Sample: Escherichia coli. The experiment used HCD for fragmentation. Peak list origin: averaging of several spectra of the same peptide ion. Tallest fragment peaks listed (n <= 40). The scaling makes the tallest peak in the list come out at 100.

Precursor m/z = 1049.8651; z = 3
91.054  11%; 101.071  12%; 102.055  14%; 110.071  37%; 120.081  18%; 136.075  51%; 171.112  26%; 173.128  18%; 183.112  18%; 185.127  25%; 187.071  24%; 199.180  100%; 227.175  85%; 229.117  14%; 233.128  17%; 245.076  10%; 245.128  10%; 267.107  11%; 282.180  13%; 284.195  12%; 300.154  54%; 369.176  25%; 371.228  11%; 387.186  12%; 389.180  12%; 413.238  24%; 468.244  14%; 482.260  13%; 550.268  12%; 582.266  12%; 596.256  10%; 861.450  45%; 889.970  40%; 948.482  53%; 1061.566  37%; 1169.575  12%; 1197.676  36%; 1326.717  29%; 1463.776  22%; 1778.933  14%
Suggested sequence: ILIGEVTVVDESEPF(deam)AHEK(deam)LSPTLAMYR(cit) (0.60)
Fragment assignments:
| m/z | ion |
|---|---|
| 102.06 | immonium E |
| 110.07 | immonium H |
| 120.08 | immonium F |
| 136.08 | immonium Y |
| 199.18 | a2+ |
| 227.18 | b2+ |
| 284.20 | LIG internal |
| 300.15 | IGE internal |
| 369.18 | y6-H2O++ |
| 387.19 | GEVT internal |
| 413.24 | LIGE internal |
| 1463.78 | b14-H2O+ |